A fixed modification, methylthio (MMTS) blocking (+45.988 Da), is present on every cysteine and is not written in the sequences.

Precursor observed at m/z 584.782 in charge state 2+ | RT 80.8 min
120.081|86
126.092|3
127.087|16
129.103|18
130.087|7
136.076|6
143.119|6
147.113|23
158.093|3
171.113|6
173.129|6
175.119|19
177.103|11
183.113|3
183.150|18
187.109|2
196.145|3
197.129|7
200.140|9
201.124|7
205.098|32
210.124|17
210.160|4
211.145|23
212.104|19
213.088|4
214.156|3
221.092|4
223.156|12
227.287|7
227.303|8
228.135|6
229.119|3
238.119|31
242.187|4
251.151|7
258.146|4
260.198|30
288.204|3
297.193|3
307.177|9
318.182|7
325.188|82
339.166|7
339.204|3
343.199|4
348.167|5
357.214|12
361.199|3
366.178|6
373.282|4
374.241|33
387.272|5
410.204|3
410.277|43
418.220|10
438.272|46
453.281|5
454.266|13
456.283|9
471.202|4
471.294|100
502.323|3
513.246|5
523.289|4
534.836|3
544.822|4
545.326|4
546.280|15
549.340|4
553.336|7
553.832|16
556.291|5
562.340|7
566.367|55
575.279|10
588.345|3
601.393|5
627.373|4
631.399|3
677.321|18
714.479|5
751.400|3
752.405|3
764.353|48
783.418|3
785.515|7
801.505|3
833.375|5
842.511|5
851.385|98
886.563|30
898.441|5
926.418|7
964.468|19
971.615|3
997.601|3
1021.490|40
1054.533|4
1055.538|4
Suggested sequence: FGLSSMQGWR
ID confidence: near certain
Competing matches: none
Modified residues: none
Calculated monoisotopic mass: 1167.5495 Da
Measured neutral mass: 1167.549 Da
Peak labels:
- 175.119: y1+
- 361.199: y2+
- 418.220: y3+
- 546.280: y4+
- 677.321: y5+
- 339.166: y5++
- 764.353: y6+
- 851.385: y7+
- 964.468: y8+
- 1021.490: y9+
- 205.098: b2+
- 318.182: b3+
- 158.093: y1-NH3+
- 833.375: y7-H2O+
- 177.103: a2+
- 258.146: internal GLS
- 120.081: imm(F)

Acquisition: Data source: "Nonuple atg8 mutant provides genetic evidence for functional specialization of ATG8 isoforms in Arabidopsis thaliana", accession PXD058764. Taxon: Arabidopsis thaliana. Experimental condition: strain: Col-0; material: seedlings, 7-day-old; extract: streptavidin pull-down of biotinylated proteins, on-bead trypsin digest. Digested with trypsin. Spectra from Orbitrap Exploris 480, fragmentation method HCD.